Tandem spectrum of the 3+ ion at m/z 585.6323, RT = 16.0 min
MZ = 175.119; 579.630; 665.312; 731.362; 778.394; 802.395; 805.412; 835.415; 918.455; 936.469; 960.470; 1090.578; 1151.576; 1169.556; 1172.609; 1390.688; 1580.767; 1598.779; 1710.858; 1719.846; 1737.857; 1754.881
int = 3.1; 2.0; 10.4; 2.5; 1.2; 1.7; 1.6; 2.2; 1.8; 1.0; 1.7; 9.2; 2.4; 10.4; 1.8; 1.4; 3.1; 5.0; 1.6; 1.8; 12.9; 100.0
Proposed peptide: RAHGQDLGTAGSC[Carbamidomethyl]LRR
How sure: 99%
Error: -0.2 ppm; Explained intensity: 82%; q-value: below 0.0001; From protein: Collagen alpha-5(IV) chain (COL4A5, P29400); Protein positions: 1497-1512; Taxon: Homo sapiens; Observed mass: 1753.875 Da
Fragment assignments: 175.12 -> y1 | 1090.58 -> y10 | 1390.69 -> y13 | 1598.78 -> y15 | 665.31 -> b6 | 778.39 -> b7 | 835.42 -> b8 | 936.47 -> b9 | 1580.77 -> b15 | 731.36 -> y6-NH3 | 802.40 -> y7-NH3 | 960.47 -> y9-NH3 | 918.46 -> b9-H2O | 579.63 -> parent-H2O³⁺ | 1754.88 -> parent

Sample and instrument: Sample from Homo sapiens. The sample: material: laser-microdissected glomeruli (FFPE kidney biopsy); clinical group: C3 glomerulonephritis. Proteolytic enzyme: trypsin.